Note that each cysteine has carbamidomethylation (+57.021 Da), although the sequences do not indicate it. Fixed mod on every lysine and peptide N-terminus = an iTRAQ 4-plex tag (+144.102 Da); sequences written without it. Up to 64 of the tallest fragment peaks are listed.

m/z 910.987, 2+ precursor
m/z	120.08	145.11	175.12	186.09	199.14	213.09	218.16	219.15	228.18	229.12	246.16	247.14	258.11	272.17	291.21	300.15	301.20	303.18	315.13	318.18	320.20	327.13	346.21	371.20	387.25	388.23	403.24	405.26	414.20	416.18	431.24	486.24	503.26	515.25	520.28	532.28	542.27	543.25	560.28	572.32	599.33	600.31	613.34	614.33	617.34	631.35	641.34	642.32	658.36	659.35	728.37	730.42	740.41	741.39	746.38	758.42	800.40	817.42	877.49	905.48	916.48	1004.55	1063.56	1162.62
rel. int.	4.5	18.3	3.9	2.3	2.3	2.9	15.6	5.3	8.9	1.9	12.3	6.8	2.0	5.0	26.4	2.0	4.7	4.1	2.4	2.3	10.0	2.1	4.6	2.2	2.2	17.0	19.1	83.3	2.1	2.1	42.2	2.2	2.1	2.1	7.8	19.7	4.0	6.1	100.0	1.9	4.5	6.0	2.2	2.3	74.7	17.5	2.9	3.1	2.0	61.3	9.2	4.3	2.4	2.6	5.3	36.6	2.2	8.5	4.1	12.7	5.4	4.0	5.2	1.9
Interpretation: TGQEVVFVAEPDNK (almost certain)
Modifications: only the fixed ones; Formula: C75[13C]6H129N19[15N]2O26; Protein match: Dolichyl-diphosphooligosaccharide--protein glycosyltransferase subunit 2 (Rpn2, Q9DBG6); Precursor neutral mass: 1819.959 Da; Order not fixed by the main ion series: none
Peaks accounted for:
b4	560.28
y2	405.26
y4	617.34
b5	659.35
b3	431.24
b6	758.42
y1	291.21
y8 2+	532.28
a3	403.24
intact tag	145.11
y10 2+	631.35
y2-NH3	388.23
a1	218.16
b7	905.48
b1	246.16
y5-H2O	728.37
y6	817.42
y3	520.28
internal VF	247.14
b4-NH3	543.25
y4-NH3	600.31
y7	916.48
y5	746.38
internal VF-CO	219.15
y8	1063.56
internal VVF	346.21
y4-H2O	599.33
Imm-F	120.08
a6	730.42
b2	303.18
a7	877.49
b8	1004.55
b4-H2O	542.27
b5-NH3	642.32
internal PD	213.09
b5-H2O	641.34
b6-NH3	741.39
b6-H2O	740.41
internal GQE	315.13
internal GQ	186.09
internal FVA	318.18
internal VV	199.14
y2-H2O	387.25
y6-NH3	800.40
internal PDN	327.13
internal GQEV	414.20
y3-NH3	503.26
internal QE	258.11
internal VAE	300.15
internal EV	229.12
y9	1162.62

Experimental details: The sample under study is from Mus musculus. Sample conditions: material: sperm; itraq mix: Cmtm4 knockout and wild type. enzyme=trypsin. The experiment used Q Exactive as its mass spectrometer.